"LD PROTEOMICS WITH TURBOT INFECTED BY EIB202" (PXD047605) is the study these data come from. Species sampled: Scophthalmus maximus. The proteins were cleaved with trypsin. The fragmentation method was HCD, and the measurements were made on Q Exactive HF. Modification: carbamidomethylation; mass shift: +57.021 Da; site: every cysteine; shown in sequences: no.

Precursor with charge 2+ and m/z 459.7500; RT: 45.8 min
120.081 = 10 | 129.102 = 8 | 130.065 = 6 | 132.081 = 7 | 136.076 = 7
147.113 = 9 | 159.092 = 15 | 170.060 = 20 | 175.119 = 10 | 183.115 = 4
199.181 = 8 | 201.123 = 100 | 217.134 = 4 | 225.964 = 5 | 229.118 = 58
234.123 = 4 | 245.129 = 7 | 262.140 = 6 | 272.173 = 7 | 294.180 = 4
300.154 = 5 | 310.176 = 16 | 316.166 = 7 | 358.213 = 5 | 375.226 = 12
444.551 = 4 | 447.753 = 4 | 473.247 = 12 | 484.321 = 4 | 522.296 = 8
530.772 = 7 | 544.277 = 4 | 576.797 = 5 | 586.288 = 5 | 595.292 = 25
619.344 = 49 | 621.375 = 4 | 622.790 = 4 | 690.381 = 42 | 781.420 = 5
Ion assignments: immonium F = 120.081, y1-H2O = 129.102, y1 = 147.113, a2 = 201.123, internal-PF-CO = 217.134, b2 = 229.118, internal-PF = 245.129, y2 = 262.140, b3 = 300.154, y5++ = 310.176, internal-APF = 316.166, internal-PFL = 358.213, y3 = 375.226, y4 = 522.296, b5 = 544.277, y5 = 619.344, y6 = 690.381
Call: DLAPFLDK, probability 99%
PTMs: none
Chemical formula: C43H67N9O13
Precursor error: -0.4 ppm
Stretches of unproven order: D1-L2